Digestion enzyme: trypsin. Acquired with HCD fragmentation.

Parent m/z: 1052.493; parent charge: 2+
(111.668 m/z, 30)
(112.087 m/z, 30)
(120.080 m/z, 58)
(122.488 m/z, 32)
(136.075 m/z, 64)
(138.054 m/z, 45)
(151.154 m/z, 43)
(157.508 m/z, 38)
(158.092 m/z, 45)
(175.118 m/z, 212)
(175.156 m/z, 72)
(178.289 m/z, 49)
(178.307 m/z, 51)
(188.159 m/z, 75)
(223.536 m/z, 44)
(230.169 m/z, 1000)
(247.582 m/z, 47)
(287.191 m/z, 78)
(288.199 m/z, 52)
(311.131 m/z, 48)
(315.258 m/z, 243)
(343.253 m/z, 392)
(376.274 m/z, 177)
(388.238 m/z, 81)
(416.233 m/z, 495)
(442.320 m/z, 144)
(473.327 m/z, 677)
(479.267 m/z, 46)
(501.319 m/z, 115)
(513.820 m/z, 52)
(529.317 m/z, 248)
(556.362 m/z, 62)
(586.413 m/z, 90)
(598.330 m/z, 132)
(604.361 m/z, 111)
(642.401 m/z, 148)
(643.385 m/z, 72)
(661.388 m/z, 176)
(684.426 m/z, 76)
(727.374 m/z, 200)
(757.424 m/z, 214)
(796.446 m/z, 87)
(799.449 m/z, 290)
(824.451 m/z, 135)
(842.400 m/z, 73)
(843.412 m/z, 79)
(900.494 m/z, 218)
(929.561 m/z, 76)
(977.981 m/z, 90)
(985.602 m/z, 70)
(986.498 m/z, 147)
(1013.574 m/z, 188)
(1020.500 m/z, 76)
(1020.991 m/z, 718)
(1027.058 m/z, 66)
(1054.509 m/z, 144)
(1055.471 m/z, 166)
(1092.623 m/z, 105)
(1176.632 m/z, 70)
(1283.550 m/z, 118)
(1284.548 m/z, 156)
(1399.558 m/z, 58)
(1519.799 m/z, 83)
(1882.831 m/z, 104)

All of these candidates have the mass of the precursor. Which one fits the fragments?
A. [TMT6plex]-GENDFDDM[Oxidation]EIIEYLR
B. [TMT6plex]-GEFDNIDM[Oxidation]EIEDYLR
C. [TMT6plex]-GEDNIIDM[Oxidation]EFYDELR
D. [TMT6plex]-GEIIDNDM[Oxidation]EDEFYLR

[TMT6plex]-GEIIDNDM[Oxidation]EDEFYLR, labeled D. b and y ions matched to peaks: 4 for A, 5 for B, 6 for C and 11 for D.

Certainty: 99%
Peak identities: 230.169 (whole tag), 416.233 (b2), 529.317 (b3), 757.424 (b5), 175.118 (y1), 727.374 (y5), 1284.548 (y10-CH4SO 13C), 642.401 (b4), 986.498 (b7), 598.330 (y4), 1283.550 (y10-CH4SO), 501.319 (a3), 388.238 (a2), 287.191 (b1), 842.400 (y6), 136.075 (imm Y), 120.080 (imm F), 288.199 (y2), 158.092 (y1-NH3), 112.087 (imm R-NH3)